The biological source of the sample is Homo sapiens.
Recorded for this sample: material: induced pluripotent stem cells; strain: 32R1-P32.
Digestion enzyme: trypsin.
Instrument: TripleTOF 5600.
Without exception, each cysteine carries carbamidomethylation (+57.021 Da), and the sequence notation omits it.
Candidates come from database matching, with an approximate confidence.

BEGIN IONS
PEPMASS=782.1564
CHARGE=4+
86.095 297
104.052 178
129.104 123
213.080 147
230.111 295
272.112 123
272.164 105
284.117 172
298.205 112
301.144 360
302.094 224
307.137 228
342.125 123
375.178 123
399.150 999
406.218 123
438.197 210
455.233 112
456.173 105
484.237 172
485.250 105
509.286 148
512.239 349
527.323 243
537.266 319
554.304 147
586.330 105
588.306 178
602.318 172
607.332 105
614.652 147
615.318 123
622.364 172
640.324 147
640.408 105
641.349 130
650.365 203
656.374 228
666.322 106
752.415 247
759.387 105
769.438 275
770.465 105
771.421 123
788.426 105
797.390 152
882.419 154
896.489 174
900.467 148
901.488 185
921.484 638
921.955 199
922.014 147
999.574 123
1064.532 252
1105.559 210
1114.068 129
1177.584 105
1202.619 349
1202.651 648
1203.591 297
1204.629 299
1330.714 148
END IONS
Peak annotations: 86.095 -> immonium L/I; 104.052 -> immonium M; 230.111 -> b2; 399.150 -> PDAD internal; 406.218 -> y3; 438.197 -> PPEN internal; 527.323 -> b5; 537.266 -> PPENV internal; 614.652 -> y16+++; 640.324 -> PDADIK internal; 640.408 -> b6; 752.415 -> b7-NH3; 769.438 -> b7; 921.484 -> y16++; 999.574 -> b9; 1105.559 -> y9; 1202.619 -> y10; 1330.714 -> y11
Rank 1: TQAILLEMVGDLPDADIKPPENVLFVCK (fairly confident)
Modified residues: only the fixed ones; Precursor mass error: -7.1 ppm; Explained intensity: 39%; Protein match: Peptidyl-prolyl cis-trans isomerase-like 4 (PPIL4, Q8WUA2); Location: 219-246; Taxon: Homo sapiens; Order taken from the database: T1-Q2, A3-L5, M8-V9, G10-L12, P13-I17, P20-F25, V26-K28